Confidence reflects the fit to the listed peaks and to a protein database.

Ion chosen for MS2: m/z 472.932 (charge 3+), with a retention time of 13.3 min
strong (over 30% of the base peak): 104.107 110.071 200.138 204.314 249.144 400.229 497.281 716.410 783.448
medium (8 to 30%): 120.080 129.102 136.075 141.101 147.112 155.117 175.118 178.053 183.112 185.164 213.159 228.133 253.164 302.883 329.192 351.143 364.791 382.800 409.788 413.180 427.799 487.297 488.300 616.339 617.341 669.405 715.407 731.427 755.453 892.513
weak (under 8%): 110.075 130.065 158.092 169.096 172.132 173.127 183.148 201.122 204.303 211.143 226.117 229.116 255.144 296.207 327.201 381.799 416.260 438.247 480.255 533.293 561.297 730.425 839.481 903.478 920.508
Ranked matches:
  (+26.02)-LRPLYNHPAGPR: 0.75
Peak identities: 175.118 y1, 329.192 y3, 400.229 y4, 497.281 y5, 249.144 y5^2+, 561.297 y10^2+, 296.207 b2, 669.405 b5, 783.448 b6, 920.508 b7, 158.092 y1-NH3, 255.144 y2-NH3, 480.255 y5-NH3, 903.478 b7-NH3, 755.453 a6, 892.513 a7, 226.117 internal PAG, 110.071 imm(H), 136.075 imm(Y)

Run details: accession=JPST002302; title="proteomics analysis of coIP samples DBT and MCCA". Source organism: Mus musculus. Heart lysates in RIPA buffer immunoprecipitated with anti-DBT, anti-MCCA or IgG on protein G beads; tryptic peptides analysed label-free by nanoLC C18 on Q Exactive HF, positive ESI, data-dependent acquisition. Experimental condition: treatment: anti-DBT antibody pull-down. Digestion of the proteins employed trypsin. The spectra were recorded with HCD fragmentation.